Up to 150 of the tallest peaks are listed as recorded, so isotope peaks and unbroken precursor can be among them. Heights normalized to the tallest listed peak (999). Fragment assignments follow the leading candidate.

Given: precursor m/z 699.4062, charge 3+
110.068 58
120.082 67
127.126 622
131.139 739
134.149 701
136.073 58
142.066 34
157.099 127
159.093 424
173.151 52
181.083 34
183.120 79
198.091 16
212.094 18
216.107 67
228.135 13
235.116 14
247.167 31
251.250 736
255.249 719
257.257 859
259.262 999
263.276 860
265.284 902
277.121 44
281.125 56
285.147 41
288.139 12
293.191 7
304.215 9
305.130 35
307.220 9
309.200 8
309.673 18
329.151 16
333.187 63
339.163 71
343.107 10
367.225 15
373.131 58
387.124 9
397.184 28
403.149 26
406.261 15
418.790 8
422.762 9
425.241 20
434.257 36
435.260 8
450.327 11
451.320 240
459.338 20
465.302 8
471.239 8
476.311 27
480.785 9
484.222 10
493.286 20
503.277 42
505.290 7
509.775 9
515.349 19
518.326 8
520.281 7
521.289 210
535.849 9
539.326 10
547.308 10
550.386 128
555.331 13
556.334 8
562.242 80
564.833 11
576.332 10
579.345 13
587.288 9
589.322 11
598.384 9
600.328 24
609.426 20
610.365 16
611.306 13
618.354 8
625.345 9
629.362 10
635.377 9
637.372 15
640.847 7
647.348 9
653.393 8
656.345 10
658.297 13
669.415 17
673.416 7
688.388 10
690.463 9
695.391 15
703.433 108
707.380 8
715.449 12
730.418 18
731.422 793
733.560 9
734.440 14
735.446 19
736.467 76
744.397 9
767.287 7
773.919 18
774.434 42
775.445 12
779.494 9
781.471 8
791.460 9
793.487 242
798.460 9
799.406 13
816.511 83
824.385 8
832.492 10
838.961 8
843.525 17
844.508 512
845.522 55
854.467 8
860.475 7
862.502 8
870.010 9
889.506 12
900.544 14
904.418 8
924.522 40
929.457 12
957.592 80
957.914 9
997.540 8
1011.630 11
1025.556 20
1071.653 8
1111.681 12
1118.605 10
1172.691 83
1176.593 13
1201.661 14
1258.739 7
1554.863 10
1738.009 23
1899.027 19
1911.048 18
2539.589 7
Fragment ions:
127.126: reporter
131.139: reporter
134.149: reporter
159.093: imm(W)
406.261: a1
434.257: b1
435.260: b1 isotope
451.320: y1
493.286: a2
503.277: b2-H2O
521.289: b2
550.386: y2
600.328: b3-H2O
703.433: a4
731.422: b4
736.467: y3
793.487: y4
816.511: a5
844.508: b5
924.522: y5
957.592: b6
1172.691: b8
Best match: [TMTpro]-ESPLIINTMGWVK[TMTpro]
ID confidence: 0.99
Runners-up: none
Mass error: -1.4 ppm
Bond coverage: 10 of 12
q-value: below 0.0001
Observed mass: 2095.197 Da
Stretches of unproven order: P3-L4, N7-T8

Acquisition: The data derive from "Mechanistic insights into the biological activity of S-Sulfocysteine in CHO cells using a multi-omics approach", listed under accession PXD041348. Source organism: Cricetulus griseus. Peptides were produced with trypsin as the protease. Analysis was carried out on timsTOF Pro.